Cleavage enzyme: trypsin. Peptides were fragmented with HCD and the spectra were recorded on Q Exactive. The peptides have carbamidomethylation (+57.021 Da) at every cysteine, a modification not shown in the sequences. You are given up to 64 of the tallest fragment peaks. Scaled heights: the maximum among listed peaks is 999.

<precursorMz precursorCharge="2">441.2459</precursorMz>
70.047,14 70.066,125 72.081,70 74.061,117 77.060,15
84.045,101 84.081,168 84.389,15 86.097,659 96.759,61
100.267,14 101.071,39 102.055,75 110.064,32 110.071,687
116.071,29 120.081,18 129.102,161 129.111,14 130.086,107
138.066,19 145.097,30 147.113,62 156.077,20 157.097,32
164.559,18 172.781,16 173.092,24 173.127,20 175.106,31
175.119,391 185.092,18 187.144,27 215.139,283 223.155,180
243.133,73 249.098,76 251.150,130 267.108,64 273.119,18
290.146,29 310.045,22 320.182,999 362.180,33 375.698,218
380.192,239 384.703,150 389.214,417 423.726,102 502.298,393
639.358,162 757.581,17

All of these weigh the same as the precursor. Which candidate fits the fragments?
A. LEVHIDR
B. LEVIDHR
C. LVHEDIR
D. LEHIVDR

D
Matched b and y fragment ions: 6 for A, 5 for B, 2 for C and 9 for D.

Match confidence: 0.99
Assigned peaks: 320.182 [y5(2+)]; 110.071 [H immonium]; 86.097 [L/I immonium]; 389.214 [y3]; 502.298 [y4]; 175.119 [y1]; 215.139 [a2]; 380.192 [b3]; 375.698 [y6-H2O(2+)]; 223.155 [int. HI-CO]; 639.358 [y5]; 384.703 [y6(2+)]; 251.150 [int. HI]; 84.045 [E-H2O immonium]; 249.098 [int. EH-H2O]; 102.055 [E immonium]; 243.133 [b2]; 72.081 [V immonium]; 267.108 [int. EH]; 362.180 [b3-H2O]; 290.146 [y2]; 273.119 [y2-NH3]